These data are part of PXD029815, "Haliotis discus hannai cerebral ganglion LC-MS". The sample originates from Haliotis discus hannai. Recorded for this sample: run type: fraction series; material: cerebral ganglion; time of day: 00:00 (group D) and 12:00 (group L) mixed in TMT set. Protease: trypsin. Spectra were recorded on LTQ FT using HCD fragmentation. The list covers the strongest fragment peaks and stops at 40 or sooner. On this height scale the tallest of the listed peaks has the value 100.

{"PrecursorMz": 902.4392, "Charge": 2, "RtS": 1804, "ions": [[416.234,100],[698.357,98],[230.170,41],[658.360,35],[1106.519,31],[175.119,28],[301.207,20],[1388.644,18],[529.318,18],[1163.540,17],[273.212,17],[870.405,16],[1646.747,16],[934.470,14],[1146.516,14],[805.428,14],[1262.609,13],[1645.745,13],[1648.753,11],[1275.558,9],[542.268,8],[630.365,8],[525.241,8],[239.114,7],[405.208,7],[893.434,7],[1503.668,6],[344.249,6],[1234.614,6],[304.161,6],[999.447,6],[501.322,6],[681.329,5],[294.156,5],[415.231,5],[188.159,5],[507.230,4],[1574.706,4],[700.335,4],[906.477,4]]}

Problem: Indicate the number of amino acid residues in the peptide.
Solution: A total of 14 residues.

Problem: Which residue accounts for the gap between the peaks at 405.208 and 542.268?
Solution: Gap 137.060: histidine (H), residue mass 137.059.

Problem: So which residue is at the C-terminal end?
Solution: R (arginine).

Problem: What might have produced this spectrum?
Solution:
#1 (tmt)-ADIEFEGDGVHTER	near certain

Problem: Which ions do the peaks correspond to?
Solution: y_1 = 175.119; whole tag = 230.170; int HT = 239.114; a_1 = 273.212; int GVH = 294.156; b_1 = 301.207; y_2 = 304.161; y_3 = 405.208; b_2 = 416.234; a_3 = 501.322; y_4-NH3 = 525.241; b_3 = 529.318; y_4 = 542.268; a_4 = 630.365; b_4 = 658.360; y_6-NH3 = 681.329; y_6 = 698.357; b_11²⁺ = 700.335; b_5 = 805.428; y_8 = 870.405; prec-H2O²⁺ = 893.434; a_6 = 906.477; b_6 = 934.470; y_9 = 999.447; b_8 = 1106.519; y_10 = 1146.516; b_9 = 1163.540; a_10 = 1234.614; b_10 = 1262.609; y_11 = 1275.558; y_12 = 1388.644; y_13 = 1503.668

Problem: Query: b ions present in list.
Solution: b1, b2, b3, b4, b5, b6, b8, b9, b10 and b11.

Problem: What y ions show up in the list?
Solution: y1, y2, y3, y4, y6, y8, y9, y10, y11, y12 and y13.